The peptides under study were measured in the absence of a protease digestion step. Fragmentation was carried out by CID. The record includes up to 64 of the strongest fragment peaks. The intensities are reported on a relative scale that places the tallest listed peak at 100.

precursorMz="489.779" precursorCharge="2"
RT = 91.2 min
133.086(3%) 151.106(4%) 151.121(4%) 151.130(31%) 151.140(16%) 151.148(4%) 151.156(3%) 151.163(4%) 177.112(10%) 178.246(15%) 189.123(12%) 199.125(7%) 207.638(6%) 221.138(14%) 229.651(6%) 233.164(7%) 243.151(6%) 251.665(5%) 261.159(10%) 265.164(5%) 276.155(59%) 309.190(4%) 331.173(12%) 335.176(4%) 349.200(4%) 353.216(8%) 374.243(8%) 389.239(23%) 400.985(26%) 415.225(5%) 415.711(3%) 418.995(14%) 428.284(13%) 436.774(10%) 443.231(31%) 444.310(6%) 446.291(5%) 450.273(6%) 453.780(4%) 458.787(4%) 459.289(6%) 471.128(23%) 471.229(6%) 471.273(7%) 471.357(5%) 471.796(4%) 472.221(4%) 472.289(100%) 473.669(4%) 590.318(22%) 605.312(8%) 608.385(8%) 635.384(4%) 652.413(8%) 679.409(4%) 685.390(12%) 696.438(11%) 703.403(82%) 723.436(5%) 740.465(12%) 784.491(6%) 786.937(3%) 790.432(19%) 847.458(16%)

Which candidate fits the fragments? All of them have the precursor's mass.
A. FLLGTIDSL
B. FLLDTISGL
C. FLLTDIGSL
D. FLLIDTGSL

The answer is B.

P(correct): 99%
Annotated peaks: 189.123 (y2); 276.155 (y3); 389.239 (y4); 605.312 (y6); 261.159 (b2); 374.243 (b3); 590.318 (b5); 703.403 (b6); 790.432 (b7); 847.458 (b8); 243.151 (b2-18); 685.390 (b6-18); 233.164 (a2)